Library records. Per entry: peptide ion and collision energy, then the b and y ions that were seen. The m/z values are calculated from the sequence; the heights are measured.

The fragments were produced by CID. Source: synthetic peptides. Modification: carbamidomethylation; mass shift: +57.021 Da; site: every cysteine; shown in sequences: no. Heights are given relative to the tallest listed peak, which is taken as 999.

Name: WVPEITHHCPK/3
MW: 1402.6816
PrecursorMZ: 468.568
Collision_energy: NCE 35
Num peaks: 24
147.113 25 y1
202.602 7 y3^2
244.166 31 y2
271.131 14 y4^2
286.155 999 b2
339.661 21 y5^2
383.208 32 b3
390.185 28 y6^2
404.196 41 y3
432.224 31 b7^2
500.754 10 b8^2
511.248 34 y8^2
512.250 15 b4
580.769 50 b9^2
609.308 284 y10^2
625.334 8 b5
629.295 92 b10^2
678.314 13 y5
726.382 40 b6
779.362 16 y6
863.441 2 b7
892.446 14 y7
1000.500 7 b8
1021.488 2 y8

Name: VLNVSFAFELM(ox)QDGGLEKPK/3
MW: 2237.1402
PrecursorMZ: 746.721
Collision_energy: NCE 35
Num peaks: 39
213.160 19 b2
244.166 26 y2
251.155 10 y4^2
307.697 3 y5^2
327.203 68 b3
336.208 8 y6^2
364.719 22 y7^2
372.261 26 y3
422.232 21 y8^2
426.271 63 b4
486.261 67 y9^2
501.303 73 y4
513.303 53 b5
614.387 70 y5
616.321 180 y11^2
660.372 95 b6
671.409 181 y6
680.842 102 y12^2
728.430 999 y7
731.409 207 b7
754.377 33 y13^2
789.895 96 y14^2
843.457 99 y8
863.429 283 y15^2
878.477 38 b8
906.945 863 y16^2
971.516 76 y9
997.998 188 b18^2
1007.520 81 b9
1070.043 72 y19^2
1118.551 19 y10
1120.604 9 b10
1231.635 31 y11
1360.678 5 y12
1395.698 9 b12
1507.746 1 y13
1510.725 4 b13
1567.746 1 b14
1578.783 3 y14

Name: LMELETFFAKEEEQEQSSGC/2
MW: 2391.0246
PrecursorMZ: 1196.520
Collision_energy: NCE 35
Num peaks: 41
374.174 54 b3
410.134 149 y4
487.258 34 b4
538.193 205 y5
616.301 125 b5
667.235 290 y6
670.334 39 b11^2
691.280 65 y12^2
717.349 87 b6
734.855 96 b12^2
795.294 312 y7
799.376 60 b13^2
838.349 77 y14^2
863.406 105 b14^2
864.417 198 b7
924.336 248 y8
927.927 165 b15^2
953.394 89 y16^2
1009.936 205 y17^2
1011.486 320 b8
1035.472 620 b17^2
1053.379 237 y9
1074.457 999 y18^2
1078.988 318 b18^2
1082.523 357 b9
1107.499 518 b19^2
1139.978 106 y19^2
1182.422 155 y10
1210.618 56 b10
1310.516 639 y11
1339.660 279 b11
1381.554 515 y12
1468.703 758 b12
1528.622 472 y13
1597.745 743 b13
1675.690 206 y14
1725.804 670 b14
1776.738 181 y15
1854.847 563 b15
1905.781 59 y16
1982.905 502 b16

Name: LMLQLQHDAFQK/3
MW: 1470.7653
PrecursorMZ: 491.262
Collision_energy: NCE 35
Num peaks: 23
147.113 1 y1
245.132 115 b2
247.142 1 y4^2
275.171 3 y2
358.216 17 b3
373.185 25 y6^2
422.240 4 y3
432.742 4 b7^2
437.214 13 y7^2
486.274 8 b4
525.774 3 b9^2
557.786 97 y9^2
599.308 12 b10^2
599.359 12 b5
608.304 18 y5
614.328 999 y10^2
663.337 9 b11^2
679.848 259 y11^2
727.417 8 b6
745.363 12 y6
873.421 4 y7
986.505 5 y8
1197.609 1 b10

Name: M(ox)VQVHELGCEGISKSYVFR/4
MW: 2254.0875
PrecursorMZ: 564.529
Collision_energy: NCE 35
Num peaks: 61
175.119 4 y1
211.132 3 y3^2
247.111 13 b2
267.154 2 y6^3
292.663 4 y4^2
296.164 1 y7^3
306.152 8 b5^2
322.187 8 y2
333.859 1 y8^3
336.179 4 y5^2
370.673 14 b6^2
375.170 12 b3
395.880 5 y10^3
400.227 8 y6^2
421.256 17 y3
427.215 14 b7^2
443.743 22 y7^2
449.224 13 y11^3
455.726 7 b8^2
468.231 10 y12^3
474.238 8 b4
500.285 24 y8^2
528.795 87 y9^2
528.922 87 b14^3
548.940 999 y14^3
557.932 14 b15^3
584.319 22 y4
593.317 46 y10^2
594.626 36 y15^3
600.263 7 b10^2
611.297 10 b5
612.287 9 b16^3
627.649 81 y16^3
628.774 16 b11^2
645.310 5 b17^3
670.335 121 y17^3
671.351 81 y5
673.332 29 y11^2
685.316 6 b12^2
701.843 141 y12^2
740.340 87 b6
758.385 53 y13^2
792.879 4 b14^2
799.446 7 y6
822.906 43 y14^2
836.395 6 b15^2
853.424 6 b7
886.478 12 y7
891.436 12 y15^2
910.445 5 b8
940.970 1 y16^2
967.461 2 b17^2
999.562 2 y8
1040.995 1 b18^2
1054.533 1 y18^2
1056.584 1 y9
1070.476 1 b9
1185.626 1 y10
1199.518 1 b10
1256.540 1 b11
1369.624 1 b12